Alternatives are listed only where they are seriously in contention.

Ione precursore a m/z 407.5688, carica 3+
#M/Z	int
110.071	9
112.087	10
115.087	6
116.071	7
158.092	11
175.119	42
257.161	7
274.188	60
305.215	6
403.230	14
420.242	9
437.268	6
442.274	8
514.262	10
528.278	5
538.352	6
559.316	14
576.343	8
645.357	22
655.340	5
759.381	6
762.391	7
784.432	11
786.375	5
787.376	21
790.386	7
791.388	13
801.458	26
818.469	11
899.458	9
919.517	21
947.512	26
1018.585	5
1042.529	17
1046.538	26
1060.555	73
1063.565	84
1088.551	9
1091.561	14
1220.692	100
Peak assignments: {"112.09": "imm. R-NH3", "158.09": "y1-NH3", "175.12": "y1", "257.16": "y2-NH3", "274.19": "y2", "305.22": "tag ion", "403.23": "y3", "420.24": "b1", "514.26": "y4-H2O", "528.28": "internal-RLEE", "559.32": "b2-NH3", "576.34": "b2", "645.36": "y5", "784.43": "y6-NH3", "801.46": "y6", "818.47": "b4", "919.52": "a5", "947.51": "b5", "1220.69": "parent"}
Peptide candidates:
  [TMTpro]-DRLEEVR (99%)
Mass error: +0.0 ppm
Residues the ladder does not order: L3-E4

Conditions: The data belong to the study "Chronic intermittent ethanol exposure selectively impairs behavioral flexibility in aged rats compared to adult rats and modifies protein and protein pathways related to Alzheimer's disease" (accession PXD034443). Origin (species): Rattus norvegicus. Sample details: material: hippocampus; time: aged (70 weeks old at start); tmt mix: ethanol gavage and water gavage rats; fraction: 9. Digest: trypsin. Mass spectrometer: Q Exactive HF.